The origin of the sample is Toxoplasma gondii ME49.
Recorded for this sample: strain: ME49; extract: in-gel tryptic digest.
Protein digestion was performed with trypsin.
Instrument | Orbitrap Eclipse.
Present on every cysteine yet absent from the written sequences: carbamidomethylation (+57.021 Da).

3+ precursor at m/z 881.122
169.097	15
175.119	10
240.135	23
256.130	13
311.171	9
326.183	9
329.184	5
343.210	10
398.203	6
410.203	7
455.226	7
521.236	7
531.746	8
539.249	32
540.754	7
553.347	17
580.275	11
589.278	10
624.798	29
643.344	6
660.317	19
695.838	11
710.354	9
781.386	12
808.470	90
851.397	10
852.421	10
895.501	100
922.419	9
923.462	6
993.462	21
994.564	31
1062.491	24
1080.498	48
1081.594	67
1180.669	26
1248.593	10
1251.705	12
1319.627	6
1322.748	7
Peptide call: GPPSAEPSGAAASPAAAAVSVSPASPLPAR
Certainty: fairly high
Close rivals: PGPSAEPSGAAASPAAAAVSVSPASPLPAR - very low
Two adjacent residues could be the other way round.
Intensity explained: 81% | From protein: PHD-finger domain-containing protein (TGME49_234900, S8EZZ6) | Protein positions: 2866-2895 | Neutral mass: 2640.344 Da
Fragment annotation (first sequence):
169.097	15 internal PA
175.119	10 y1+
240.135	23 internal PAA
256.130	13 internal PSA
311.171	9 internal PAAA
326.183	9 y3-NH3+
329.184	5 internal AAVS
343.210	10 y3+
398.203	6 unassigned
410.203	7 b5+
455.226	7 internal PSGAAA
521.236	7 b6-H2O+
531.746	8 unassigned
539.249	32 b6+
540.754	7 unassigned
553.347	17 y5+
580.275	11 unassigned
589.278	10 unassigned
624.798	29 unassigned
643.344	6 unassigned
660.317	19 unassigned
695.838	11 unassigned
710.354	9 unassigned
781.386	12 unassigned
808.470	90 y8+
851.397	10 b10+
852.421	10 unassigned
895.501	100 y9+
922.419	9 b11+
923.462	6 unassigned
993.462	21 b12+
994.564	31 y10+
1062.491	24 b13-H2O+
1080.498	48 b13+
1081.594	67 y11+
1180.669	26 y12+
1248.593	10 b15+
1251.705	12 y13+
1319.627	6 b16+
1322.748	7 y14+